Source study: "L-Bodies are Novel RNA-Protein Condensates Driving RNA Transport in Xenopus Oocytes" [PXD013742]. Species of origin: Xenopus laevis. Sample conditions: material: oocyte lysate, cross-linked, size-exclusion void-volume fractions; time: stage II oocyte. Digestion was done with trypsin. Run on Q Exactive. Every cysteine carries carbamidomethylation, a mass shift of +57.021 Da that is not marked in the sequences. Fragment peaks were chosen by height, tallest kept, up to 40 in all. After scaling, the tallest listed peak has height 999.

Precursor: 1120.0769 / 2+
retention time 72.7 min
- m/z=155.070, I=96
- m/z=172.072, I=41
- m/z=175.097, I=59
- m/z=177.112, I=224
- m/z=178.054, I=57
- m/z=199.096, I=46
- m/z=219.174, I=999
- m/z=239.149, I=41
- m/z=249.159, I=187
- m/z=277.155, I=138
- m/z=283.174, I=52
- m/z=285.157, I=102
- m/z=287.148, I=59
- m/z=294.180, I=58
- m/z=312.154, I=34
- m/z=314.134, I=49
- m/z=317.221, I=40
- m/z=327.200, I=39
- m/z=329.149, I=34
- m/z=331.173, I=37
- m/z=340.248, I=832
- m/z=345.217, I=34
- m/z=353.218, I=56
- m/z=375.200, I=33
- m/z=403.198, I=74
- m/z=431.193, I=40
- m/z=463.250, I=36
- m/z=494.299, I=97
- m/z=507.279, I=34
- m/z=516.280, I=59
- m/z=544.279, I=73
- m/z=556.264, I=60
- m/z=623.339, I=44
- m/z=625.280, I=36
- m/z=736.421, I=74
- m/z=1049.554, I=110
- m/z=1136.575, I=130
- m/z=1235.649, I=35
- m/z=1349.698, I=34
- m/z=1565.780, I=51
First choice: LYIGNLSENVSPTDLESLFK
Chance of being right: 99%
Molecular formula: C101H159N23O34
Precursor mass error: -1.2 ppm
Intensity explained: 29%
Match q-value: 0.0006
Precursor neutral mass: 2238.139 Da
Order not fixed by the main ion series: L1-Y2, I3-L6, S7-E8, P12-D14, S17-L18, F19-K20
Identified fragments:
a2: 249.159
b2: 277.155
IGN internal: 285.157
y2: 294.180
PTD internal: 314.134
y4: 494.299
b5-NH3: 544.279
PTDLE internal: 556.264
y5: 623.339
y6: 736.421
y9: 1049.554
y10: 1136.575
y11: 1235.649
y12: 1349.698
y14: 1565.780